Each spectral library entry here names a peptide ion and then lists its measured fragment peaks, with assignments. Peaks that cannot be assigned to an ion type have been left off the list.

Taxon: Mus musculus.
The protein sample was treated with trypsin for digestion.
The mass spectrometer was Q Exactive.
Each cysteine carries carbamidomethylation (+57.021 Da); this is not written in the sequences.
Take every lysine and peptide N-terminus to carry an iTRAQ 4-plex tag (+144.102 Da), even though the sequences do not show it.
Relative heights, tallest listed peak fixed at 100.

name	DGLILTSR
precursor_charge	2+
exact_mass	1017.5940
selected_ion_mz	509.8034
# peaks
112.087:5 <Imm-R-NH3>|145.108:13 <intact tag>|158.092:19 <y1-NH3+>|175.119:52 <y1+>|189.087:5 <internal TS>|199.181:4 <internal LI-CO>|
215.139:4 <internal LT>|227.175:5 <internal LI>|232.141:9 <a1+>|245.124:21 <y2-NH3+>|260.136:28 <b1+>|262.151:9 <y2+>|
284.197:9 <internal GLI>|317.158:15 <b2+>|346.172:15 <y3-NH3+>|363.198:14 <y3+>|402.247:47 <a3+>|412.231:3 <b3-H2O+>|
430.242:77 <b3+>|459.255:9 <y4-NH3+>|476.283:35 <y4+>|500.799:15 <precursor-H2O++>|515.331:13 <a4+>|543.326:53 <b4+>|
589.367:43 <y5+>|656.410:16 <b5+>|702.451:10 <y6+>|739.448:7 <b6-H2O+>|741.462:6 <y7-H2O+>|759.473:100 <y7+>
//
Certainty: 99%

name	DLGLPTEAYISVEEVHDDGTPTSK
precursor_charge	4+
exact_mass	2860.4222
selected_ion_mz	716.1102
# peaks
102.055:11 <Imm-E>|110.071:27 <Imm-H>|136.076:81 <Imm-Y>|145.109:24 <intact tag>|159.113:9 <internal SV-CO>|171.113:7 <internal LG>|
187.108:8 <internal SV>|201.123:9 <internal IS>|229.118:9 <internal VE>|253.093:8 <internal HD>|259.093:9 <internal EE>|260.136:9 <b1+>|
288.677:11 <y4++>|291.215:80 <y1+>|310.140:9 <internal PTE-H2O>|316.150:7 <internal SVE>|328.150:7 <internal PTE>|378.247:28 <y2+>|
430.242:44 <b3+>|445.193:11 <internal SVEE>|479.295:14 <y3+>|515.331:31 <a4+>|543.326:100 <b4+>|551.268:17 <y9++>|
558.337:17 <y4-H2O+>|576.348:56 <y4+>|723.417:17 <b6-H2O+>|734.418:17 <y6+>|741.425:9 <b6+>|822.897:13 <y14++>|
849.447:13 <y7+>|870.471:21 <b7+>|941.505:31 <b8+>|964.471:16 <y8+>|1101.531:19 <y9+>
//
Certainty: 99%

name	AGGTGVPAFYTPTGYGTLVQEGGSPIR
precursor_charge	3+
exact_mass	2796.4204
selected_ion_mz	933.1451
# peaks
120.081:17 <Imm-F>|136.076:27 <Imm-Y>|141.102:3 <internal PA-CO>|145.109:5 <intact tag>|169.097:9 <internal PA>|171.113:6 <internal TP-CO>|
175.119:8 <y1+>|181.097:5 <internal TP-H2O>|199.108:6 <internal TP>|216.146:2 <b1+>|238.119:9 <internal PTG-H2O>|254.150:3 <internal GVP>|
256.129:5 <internal PTG>|265.118:3 <internal YT>|316.165:8 <internal PAF>|330.189:3 <b3+>|368.229:9 <y3-NH3+>|385.256:9 <y3+>|
413.227:3 <b4-H2O+>|431.237:6 <b4+>|470.249:10 <b5-H2O+>|472.288:3 <y4+>|488.259:53 <b5+>|529.311:3 <y5+>|
559.332:32 <a6+>|569.317:4 <b6-H2O+>|586.331:22 <y6+>|587.328:100 <b6+>|684.383:3 <b7+>|715.375:9 <y7+>|
727.425:3 <a8+>|755.418:27 <b8+>|825.423:2 <y8-H2O+>|826.409:4 <y8-NH3+>|843.433:16 <y8+>|874.493:4 <a9+>|
902.487:14 <b9+>|942.502:16 <y9+>|1055.586:7 <y10+>|1065.550:4 <b10+>|1156.634:4 <y11+>|1166.597:3 <b11+>|
1213.655:13 <y12+>|1376.719:3 <y13+>|1433.740:4 <y14+>|1631.842:8 <y16+>
//
Certainty: 99%

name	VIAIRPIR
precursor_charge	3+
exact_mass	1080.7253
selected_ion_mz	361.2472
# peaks
112.087:11 <Imm-R-NH3>|145.108:37 <intact tag>|157.108:6 <y1-H2O+>|158.092:15 <y1-NH3+>|175.119:100 <y1+>|216.182:6 <a1+>|
244.177:13 <b1+>|271.176:6 <y2-NH3+>|288.203:13 <y2+>|341.229:5 <internal AIR>|357.262:14 <b2+>|363.241:4 <y6++>|
368.229:15 <y3-NH3+>|385.256:32 <y3+>|419.784:8 <y7++>|428.299:19 <b3+>|438.284:7 <internal AIRP>|524.331:8 <y4-NH3+>|
637.412:7 <y5-NH3+>|708.452:25 <y6-NH3+>|821.536:5 <y7-NH3+>
//
Certainty: 99%

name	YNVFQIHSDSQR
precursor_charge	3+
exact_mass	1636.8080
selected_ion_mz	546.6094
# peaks
101.071:11 <Imm-Q>|110.071:80 <Imm-H>|120.081:38 <Imm-F>|136.076:34 <Imm-Y>|145.108:29 <intact tag>|158.092:6 <y1-NH3+>|
175.119:36 <y1+>|276.134:7 <internal FQ>|308.173:12 <b1+>|356.161:13 <y6-H2O++>|365.167:22 <y6++>|379.210:8 <internal QIH>|
390.209:53 <y3+>|422.216:38 <b2+>|493.290:28 <a3+>|505.238:12 <y4+>|521.284:100 <b3+>|592.269:86 <y5+>|
640.358:11 <a4+>|668.353:43 <b4+>|711.317:7 <y6-H2O+>|712.302:7 <y6-NH3+>|729.328:65 <y6+>|796.412:35 <b5+>|
842.412:22 <y7+>|909.497:5 <b6+>|970.470:9 <y8+>|1117.538:9 <y9+>
//
Certainty: 99%